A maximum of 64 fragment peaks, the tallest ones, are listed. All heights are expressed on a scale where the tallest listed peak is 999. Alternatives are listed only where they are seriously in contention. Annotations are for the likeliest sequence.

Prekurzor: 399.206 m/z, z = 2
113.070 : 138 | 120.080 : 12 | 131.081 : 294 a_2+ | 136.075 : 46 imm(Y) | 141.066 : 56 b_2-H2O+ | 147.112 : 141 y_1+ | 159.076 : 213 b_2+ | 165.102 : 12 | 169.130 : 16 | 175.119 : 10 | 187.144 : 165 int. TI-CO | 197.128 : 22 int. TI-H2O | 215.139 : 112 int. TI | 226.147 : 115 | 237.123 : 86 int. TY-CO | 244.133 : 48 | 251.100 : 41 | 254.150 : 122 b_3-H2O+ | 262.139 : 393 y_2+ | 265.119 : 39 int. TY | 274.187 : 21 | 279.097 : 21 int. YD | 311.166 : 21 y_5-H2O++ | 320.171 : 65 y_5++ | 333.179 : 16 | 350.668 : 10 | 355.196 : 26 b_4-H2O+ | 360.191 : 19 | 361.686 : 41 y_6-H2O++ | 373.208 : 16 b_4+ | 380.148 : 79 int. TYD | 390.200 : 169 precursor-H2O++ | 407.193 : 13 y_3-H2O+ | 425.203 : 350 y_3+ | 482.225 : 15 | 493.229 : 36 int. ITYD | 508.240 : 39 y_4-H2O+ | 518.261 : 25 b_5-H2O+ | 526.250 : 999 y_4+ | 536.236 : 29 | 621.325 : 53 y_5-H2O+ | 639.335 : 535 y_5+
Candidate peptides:
#1 GTITYDK | high
Modifications: none; Molecular formula: C35H56N8O13; Monoisotopic mass: 796.3967 Da; Backbone bonds with an ion: 5 of 6; Organism: Heligmosomoides polygyrus; Neutral mass: 796.397 Da; Residues the ladder does not order: G1-T2

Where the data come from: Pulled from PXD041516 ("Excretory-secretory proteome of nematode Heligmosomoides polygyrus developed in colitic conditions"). The sample originates from Heligmosomoides polygyrus bakeri. The enzyme used for digestion was trypsin. The instrument was LTQ Orbitrap Elite.